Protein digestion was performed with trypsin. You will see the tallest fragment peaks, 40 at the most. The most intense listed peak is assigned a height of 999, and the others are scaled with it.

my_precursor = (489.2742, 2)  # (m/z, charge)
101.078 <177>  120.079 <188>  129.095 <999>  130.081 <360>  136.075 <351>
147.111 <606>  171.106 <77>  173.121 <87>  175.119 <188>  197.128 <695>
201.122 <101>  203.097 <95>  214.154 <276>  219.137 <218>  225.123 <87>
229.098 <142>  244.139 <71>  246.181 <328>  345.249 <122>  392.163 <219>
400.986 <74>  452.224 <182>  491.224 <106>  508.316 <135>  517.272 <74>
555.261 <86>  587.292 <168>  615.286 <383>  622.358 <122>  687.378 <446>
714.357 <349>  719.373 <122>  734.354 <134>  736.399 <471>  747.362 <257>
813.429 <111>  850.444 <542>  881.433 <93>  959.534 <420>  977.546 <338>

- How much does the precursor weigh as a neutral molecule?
  976.534 Da, from (m/z − 1.00728) × 2.

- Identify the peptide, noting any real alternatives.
  QINNYVVK [firm]

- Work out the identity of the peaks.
    147.111 y1
  246.181 y2
  345.249 y3
  508.316 y4
  622.358 y5
  736.399 y6
  719.373 y6-NH3
  225.123 b2-NH3
  452.224 b4-H2O
  615.286 b5-H2O
  714.357 b6-H2O
  813.429 b7-H2O
  214.154 a2
  977.546 p
  491.224 NNYV internal
  136.075 imm Y